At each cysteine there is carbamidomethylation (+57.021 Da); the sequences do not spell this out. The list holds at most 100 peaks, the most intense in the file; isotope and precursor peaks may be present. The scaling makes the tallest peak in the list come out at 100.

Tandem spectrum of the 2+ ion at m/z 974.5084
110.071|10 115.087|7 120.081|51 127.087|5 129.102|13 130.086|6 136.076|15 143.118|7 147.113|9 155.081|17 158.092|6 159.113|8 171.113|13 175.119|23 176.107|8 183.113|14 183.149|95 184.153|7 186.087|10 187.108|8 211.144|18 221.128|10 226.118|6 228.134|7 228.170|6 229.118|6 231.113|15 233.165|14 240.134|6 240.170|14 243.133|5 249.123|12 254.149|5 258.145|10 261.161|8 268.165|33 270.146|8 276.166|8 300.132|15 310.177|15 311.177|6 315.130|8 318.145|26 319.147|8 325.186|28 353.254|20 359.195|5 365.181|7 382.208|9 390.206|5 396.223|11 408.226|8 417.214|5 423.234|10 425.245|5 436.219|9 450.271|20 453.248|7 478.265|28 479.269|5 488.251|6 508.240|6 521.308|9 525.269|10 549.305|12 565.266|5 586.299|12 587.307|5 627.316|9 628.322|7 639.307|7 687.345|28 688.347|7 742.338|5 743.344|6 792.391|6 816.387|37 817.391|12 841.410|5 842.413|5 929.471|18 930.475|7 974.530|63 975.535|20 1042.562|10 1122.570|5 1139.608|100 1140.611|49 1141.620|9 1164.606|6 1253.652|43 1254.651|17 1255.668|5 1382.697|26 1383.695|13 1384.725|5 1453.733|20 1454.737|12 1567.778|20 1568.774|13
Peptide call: LGPINAENPLIETYFTR
P(correct): 99%
Modified residues: none; Elemental formula: C89H138N22O27; Theoretical neutral mass: 1947.0102 Da; Precursor mass error: -4.1 ppm; Matched intensity: 67%; Backbone bonds with an ion: 15 of 16; From protein: Glycogen debranching enzyme (NCU00743, Q7SED5); Position in protein: 460-476; Protein's organism: Neurospora crassa; Precursor neutral mass: 1947.002 Da; Residues whose order the peaks leave open: L1-G2
Assignments:
  1139.61 y9
  183.15 int(PI-CO)
  120.08 immonium F
  1140.61 y9 isotope
  1253.65 y10
  816.39 y6
  268.17 b3
  478.27 b5-NH3
  325.19 int(PIN)
  687.35 y5
  1382.70 y11
  175.12 y1
  1453.73 y12
  1567.78 y13
  211.14 int(PI)
  929.47 y7
  155.08 int(GP)
  1254.65 y10 isotope
  136.08 immonium Y
  231.11 int(FT-H2O)
  240.17 a3
  1568.77 y13 isotope
  171.11 b2
  1383.70 y11 isotope
  586.30 y4
  549.31 b6-NH3
  249.12 int(FT)
  817.39 y6 isotope
  1454.74 y12 isotope
  396.22 int(PINA)
  423.23 y3
  186.09 int(NA)
  525.27 int(PINAE)
  1042.56 y8
  221.13 int(FT-CO)
  1141.62 y9 2nd isotope
  382.21 int(GPIN)
  276.17 y2
  315.13 int(NAE)
  930.48 y7 isotope
  639.31 int(PINAEN)
  688.35 y5 isotope
  143.12 a2
  228.13 int(IN)
  184.15 int(PI-CO) isotope
  792.39 b8-NH3
  158.09 y1-NH3
  587.31 y4 isotope
  479.27 b5-NH3 isotope
  127.09 int(GP-CO)
  243.13 int(IE)

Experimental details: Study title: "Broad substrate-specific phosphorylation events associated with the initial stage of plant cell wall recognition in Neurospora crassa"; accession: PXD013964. The sample under study is from Neurospora crassa. Experimental condition: strain: FGSC 2489; genotype: wild type; medium: Vogel's salts, pre-grown on 2% sucrose; treatment: glucomannodextrins; dose: 2 mM; time: 2 minute. Digest: trypsin. Spectra from Q Exactive.